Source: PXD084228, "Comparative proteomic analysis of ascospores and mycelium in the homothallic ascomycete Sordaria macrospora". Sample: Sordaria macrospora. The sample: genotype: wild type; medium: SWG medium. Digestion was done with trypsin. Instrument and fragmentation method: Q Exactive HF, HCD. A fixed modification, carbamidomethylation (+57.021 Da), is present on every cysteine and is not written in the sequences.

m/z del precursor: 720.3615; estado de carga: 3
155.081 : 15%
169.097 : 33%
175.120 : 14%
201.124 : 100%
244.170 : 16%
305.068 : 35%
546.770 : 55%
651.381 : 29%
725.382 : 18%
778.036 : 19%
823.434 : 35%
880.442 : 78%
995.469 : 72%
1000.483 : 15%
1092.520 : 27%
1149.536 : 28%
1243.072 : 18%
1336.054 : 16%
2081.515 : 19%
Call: DIPAVNASIEGPN(+0.98)GGDTIVYR (confidence 90%)
Modified residues: deamidation on N13
Calculated mass: 2158.0542 Da
Bond coverage: 7 of 20
Protein match: dihydrolipoyllysine-residue succinyltransferase (SMACR_08326, A0A8S8ZL88)
Position in protein: 258-278
Taxon: Sordaria macrospora
Peak annotations: a2 at 201.124; y8 at 880.442; y9 at 995.469; y10^2+ at 546.770; y7 at 823.434; internal-PA at 169.097; y5 at 651.381; y11 at 1149.536; y10 at 1092.520; internal-GP at 155.081; y1 at 175.120